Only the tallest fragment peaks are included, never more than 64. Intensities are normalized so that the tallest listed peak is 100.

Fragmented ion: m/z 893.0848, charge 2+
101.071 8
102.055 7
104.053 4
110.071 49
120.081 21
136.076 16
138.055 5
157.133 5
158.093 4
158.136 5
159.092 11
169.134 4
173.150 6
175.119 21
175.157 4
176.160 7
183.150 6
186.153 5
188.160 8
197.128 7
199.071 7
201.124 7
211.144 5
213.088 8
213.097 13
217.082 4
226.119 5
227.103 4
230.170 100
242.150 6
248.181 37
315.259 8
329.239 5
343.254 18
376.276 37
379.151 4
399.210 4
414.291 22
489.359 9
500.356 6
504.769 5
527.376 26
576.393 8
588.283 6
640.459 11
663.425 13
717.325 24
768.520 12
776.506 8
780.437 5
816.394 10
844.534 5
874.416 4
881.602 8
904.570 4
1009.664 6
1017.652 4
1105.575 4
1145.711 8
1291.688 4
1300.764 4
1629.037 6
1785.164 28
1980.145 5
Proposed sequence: (tmt)-LALIQLQISSIK(tmt) [99%]
Theoretical neutral mass: 1784.1541 Da
Error: +0.5 ppm
Matched intensity: 46%
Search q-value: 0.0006
Protein match: Omega-amidase NIT2 (NIT2, Q9NQR4)
Species: Homo sapiens
Fragment annotation: imm. Q = 101.071; whole tag = 230.170; a1 = 315.259; b1 = 343.254; y1 = 376.276; b2 = 414.291; y2 = 489.359; b3 = 527.376; y3 = 576.393; b4 = 640.459; y4 = 663.425; b5 = 768.520; y5 = 776.506; b6 = 881.602; y6 = 904.570; b7 = 1009.664; y7 = 1017.652; y8 = 1145.711; prec = 1785.164

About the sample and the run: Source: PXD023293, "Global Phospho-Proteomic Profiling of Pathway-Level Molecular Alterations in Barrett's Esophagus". Sampled organism(s): Homo sapiens. Sample details: material: esophageal biopsy; multiplexed: Barrett's esophagus, paired adjacent normal and non-Barrett's control biopsies. The digesting enzyme was trypsin. Analysis was carried out on Q Exactive HF-X. Peaks come from MaxQuant's processed lists, in which most multiply charged fragments are given as 1+.